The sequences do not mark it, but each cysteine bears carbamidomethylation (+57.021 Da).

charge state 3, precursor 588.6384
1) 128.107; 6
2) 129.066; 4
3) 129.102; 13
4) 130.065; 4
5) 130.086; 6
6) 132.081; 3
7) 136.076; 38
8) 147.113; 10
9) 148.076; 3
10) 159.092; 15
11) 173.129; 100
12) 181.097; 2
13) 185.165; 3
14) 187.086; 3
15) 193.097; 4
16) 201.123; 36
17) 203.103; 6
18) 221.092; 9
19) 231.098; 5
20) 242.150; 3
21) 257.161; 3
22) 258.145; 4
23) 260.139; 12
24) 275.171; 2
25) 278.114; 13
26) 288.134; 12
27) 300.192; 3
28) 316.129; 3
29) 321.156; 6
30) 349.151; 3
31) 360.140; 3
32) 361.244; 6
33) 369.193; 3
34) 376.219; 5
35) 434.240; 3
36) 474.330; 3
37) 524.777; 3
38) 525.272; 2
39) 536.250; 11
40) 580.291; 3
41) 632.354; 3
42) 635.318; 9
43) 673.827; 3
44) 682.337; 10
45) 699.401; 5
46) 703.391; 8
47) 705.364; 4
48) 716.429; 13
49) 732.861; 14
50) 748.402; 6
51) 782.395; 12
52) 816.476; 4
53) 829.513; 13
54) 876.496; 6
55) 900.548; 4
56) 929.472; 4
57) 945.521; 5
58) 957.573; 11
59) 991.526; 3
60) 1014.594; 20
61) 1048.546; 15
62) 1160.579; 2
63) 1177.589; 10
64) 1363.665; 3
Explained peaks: 173.129 [a2], 201.123 [b2], 1048.546 [y9], 159.092 [immonium W], 732.861 [y12^2], 129.102 [y1-H2O], 288.134 [internal TW], 782.395 [y13^2], 260.139 [internal TW-CO], 536.250 [y4], 147.113 [y1], 682.337 [y11^2], 1177.589 [y10], 635.318 [y5], 748.402 [y6], 130.086 [y1-NH3], 876.496 [y7], 376.219 [y3], 258.145 [y2-NH3], 316.129 [internal WE], 673.827 [y11-NH3^2], 524.777 [y9^2], 257.161 [y2-H2O], 1363.665 [y11], 300.192 [b3], 580.291 [y10-H2O^2], 991.526 [y8], 275.171 [y2]
ID: SLVTWEGDKLVCTQK
Est. probability: 99%
Competing matches: none
Calculated mass: 1762.8924 Da | Precursor mass error: +0.6 ppm | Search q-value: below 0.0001 | Taxon: Dicentrarchus labrax
Probably co-isolated: YGGALQNLTLK/2 at m/z 589.33, with 221.092 [b2], 278.114 [b3], 349.151 [b4], 361.244 [y3], 474.330 [y4], 716.429 [y6], 829.513 [y7], 900.548 [y8], 957.573 [y9], 1014.594 [y10]

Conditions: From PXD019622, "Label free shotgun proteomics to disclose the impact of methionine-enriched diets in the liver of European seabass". organism=Dicentrarchus labrax. Recorded for this sample: material: liver; time: 85 days of feeding. Protease: trypsin. These spectra were measured on Q Exactive.